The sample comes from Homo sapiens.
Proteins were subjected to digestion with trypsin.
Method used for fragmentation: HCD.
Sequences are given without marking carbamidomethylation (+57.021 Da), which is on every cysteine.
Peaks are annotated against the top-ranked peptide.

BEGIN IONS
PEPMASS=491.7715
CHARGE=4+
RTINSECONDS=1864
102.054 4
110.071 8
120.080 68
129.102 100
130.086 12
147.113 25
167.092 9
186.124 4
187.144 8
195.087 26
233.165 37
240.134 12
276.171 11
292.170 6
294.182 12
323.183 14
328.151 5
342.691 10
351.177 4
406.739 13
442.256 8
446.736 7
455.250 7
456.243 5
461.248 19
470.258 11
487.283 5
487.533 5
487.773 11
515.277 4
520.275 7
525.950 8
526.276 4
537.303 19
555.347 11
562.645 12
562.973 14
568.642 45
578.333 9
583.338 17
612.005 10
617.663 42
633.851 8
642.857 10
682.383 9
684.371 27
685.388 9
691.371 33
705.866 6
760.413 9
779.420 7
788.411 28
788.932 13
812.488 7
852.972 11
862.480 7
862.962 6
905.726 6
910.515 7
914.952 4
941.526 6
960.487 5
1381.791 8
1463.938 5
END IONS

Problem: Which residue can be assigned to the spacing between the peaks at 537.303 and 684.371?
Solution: Gap 147.068: phenylalanine (F), residue mass 147.068.

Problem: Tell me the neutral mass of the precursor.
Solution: Multiplying (m/z − 1.00728) by 4 gives a neutral mass of 1963.057 Da.

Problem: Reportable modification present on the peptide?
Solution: No modifications to list.

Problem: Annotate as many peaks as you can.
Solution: 102.054 (Imm-E); 110.071 (Imm-H); 120.080 (Imm-F); 129.102 (y1-H2O); 130.086 (y1-NH3); 147.113 (y1); 167.092 (int GH-CO); 186.124 (b3-H2O++); 195.087 (int GH); 233.165 (a2); 276.171 (y2-H2O); 292.170 (b5++); 294.182 (y2); 323.183 (int KGH); 328.151 (int PET); 342.691 (y5++); 406.739 (y6++); 446.736 (b8-H2O++); 461.248 (y11+++); 520.275 (y4-NH3); 525.950 (y13+++); 537.303 (y4); 568.642 (y14+++); 578.333 (y9++); 583.338 (b5); 617.663 (y15+++); 633.851 (y10-H2O++); 642.857 (y10++); 684.371 (y5); 691.371 (y11++); 705.866 (b12-NH3++); 779.420 (y13-H2O++); 788.411 (y13++); 941.526 (y7)

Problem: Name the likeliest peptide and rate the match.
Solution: LFKGHPETLEKFDKFK
Estimated confidence: 99%

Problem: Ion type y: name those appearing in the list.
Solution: y1, y2, y4, y5, y6, y7, y9, y10, y11, y13, y14 and y15.

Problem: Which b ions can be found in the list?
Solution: b5.